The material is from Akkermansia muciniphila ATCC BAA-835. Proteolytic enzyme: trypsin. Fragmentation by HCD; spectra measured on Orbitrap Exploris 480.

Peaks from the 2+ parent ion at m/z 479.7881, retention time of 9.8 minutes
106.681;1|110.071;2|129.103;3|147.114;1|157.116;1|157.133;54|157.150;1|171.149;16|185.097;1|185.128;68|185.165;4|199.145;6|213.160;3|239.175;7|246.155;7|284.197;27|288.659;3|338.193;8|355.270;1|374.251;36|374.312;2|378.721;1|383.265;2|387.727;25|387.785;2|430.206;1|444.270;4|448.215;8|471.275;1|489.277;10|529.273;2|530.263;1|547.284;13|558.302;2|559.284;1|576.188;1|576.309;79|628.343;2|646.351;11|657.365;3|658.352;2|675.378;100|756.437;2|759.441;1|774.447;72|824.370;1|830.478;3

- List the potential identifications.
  {"ALVVSDARK": "almost certain"}

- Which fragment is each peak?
  129.103	y1-H2O
147.114	y1
157.133	a2
171.149	int. VV-CO
185.128	b2
185.165	int. LV-CO
199.145	int. VV
213.160	int. LV
284.197	b3
288.659	y5(2+)
338.193	y6(2+)
355.270	a4
374.251	y3
378.721	y7-H2O(2+)
383.265	b4
387.727	y7(2+)
430.206	int. SDAR
444.270	y8(2+)
471.275	p-NH3(2+)
489.277	y4
558.302	y5-H2O
559.284	y5-NH3
576.309	y5
657.365	y6-H2O
658.352	y6-NH3
675.378	y6
756.437	y7-H2O
774.447	y7

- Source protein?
  Uncharacterized protein (Amuc_1569, B2ULK3), residues 52 to 60.